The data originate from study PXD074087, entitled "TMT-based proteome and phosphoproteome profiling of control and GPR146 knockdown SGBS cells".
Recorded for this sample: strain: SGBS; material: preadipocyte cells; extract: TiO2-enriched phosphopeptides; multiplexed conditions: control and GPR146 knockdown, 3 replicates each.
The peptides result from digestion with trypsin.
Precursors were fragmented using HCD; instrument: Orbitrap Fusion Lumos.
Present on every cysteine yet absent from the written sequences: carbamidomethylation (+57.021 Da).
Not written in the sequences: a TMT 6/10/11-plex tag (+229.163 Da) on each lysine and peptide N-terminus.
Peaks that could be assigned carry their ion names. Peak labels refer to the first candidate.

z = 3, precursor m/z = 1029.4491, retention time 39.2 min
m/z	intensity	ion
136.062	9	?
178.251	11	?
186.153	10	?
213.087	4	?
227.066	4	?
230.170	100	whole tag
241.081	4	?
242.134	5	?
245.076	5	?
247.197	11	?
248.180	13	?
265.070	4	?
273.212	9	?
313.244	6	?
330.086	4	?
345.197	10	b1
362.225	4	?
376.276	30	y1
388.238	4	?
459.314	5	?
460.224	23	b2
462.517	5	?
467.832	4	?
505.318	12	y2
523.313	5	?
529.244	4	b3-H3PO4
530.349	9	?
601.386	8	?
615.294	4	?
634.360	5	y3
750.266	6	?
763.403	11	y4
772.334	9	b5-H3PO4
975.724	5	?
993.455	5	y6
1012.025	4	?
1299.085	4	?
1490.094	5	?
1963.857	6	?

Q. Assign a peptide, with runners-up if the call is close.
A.
#1 DDS(+79.97)NEEENKDS(+79.97)LVDDEEEK (99%)

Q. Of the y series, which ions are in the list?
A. y1, y2, y3, y4 and y6.